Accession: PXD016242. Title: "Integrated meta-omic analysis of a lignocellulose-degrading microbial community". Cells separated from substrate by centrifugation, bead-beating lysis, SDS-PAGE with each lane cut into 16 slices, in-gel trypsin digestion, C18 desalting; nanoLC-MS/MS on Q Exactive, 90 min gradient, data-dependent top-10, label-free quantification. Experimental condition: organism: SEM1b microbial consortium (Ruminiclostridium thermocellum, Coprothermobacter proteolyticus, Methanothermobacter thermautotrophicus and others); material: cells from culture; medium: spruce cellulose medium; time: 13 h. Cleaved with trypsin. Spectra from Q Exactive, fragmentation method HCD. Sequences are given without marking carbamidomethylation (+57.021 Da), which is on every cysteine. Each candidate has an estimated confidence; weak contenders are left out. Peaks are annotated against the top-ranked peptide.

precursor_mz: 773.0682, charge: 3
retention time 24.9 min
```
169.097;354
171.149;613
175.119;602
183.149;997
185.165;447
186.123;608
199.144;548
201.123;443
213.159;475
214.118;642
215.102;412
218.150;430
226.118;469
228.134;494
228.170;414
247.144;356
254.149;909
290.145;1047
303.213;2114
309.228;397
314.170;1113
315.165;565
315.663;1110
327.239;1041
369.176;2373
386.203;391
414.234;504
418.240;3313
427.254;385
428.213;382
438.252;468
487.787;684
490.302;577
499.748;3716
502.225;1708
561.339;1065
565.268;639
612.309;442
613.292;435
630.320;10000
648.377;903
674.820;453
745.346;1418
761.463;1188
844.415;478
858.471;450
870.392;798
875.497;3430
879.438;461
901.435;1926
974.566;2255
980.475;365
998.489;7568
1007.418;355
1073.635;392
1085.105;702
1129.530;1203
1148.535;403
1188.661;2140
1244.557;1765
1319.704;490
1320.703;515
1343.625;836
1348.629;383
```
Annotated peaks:
  630.320 y5
  998.489 y9
  499.748 y9²⁺
  875.497 b8
  418.240 y3
  369.176 int. PGVD
  974.566 b9
  1188.661 b11
  303.213 y2
  901.435 y8
  1244.557 y11
  745.346 y6
  1129.530 y10
  314.170 int. VVD
  315.663 y5²⁺
  561.339 b5
  327.239 b3
  254.149 int. PGV
  648.377 b6
  1343.625 y12
  487.787 b9²⁺
  214.118 int. NV
  565.268 y10²⁺
  171.149 int. VV-CO
  186.123 int. NV-CO
  490.302 b4
  315.165 int. SIN
  199.144 int. VV
  1320.703 b12+i
  414.234 int. SINV
  228.134 int. IN
  1319.704 b12
  844.415 y7
  438.252 b8²⁺
  858.471 b8-NH3
  201.123 int. SI
  612.309 y5-H2O
  613.292 y5-NH3
  228.170 b2
  215.102 int. VD
  309.228 b3-H2O
  1073.635 b10
  386.203 int. ASIN
  428.213 int. NVVD
  980.475 y9-H2O
Call: KVVYASINVVDMPGVDPDDRK 0.99
Calculated monoisotopic mass: 2316.1784 Da
Precursor error: +1.9 ppm
Matched intensity: 84%
Backbone bonds with an ion: 16 of 20
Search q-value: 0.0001
From protein: GTP-dependent nucleic acid-binding protein EngD (COPRO5265_1291, B5Y9Z6)
Protein positions: 55-75
Taxon: Coprothermobacter proteolyticus
Residues whose order the peaks leave open: K1-V2, I7-N8, P17-D18, R20-K21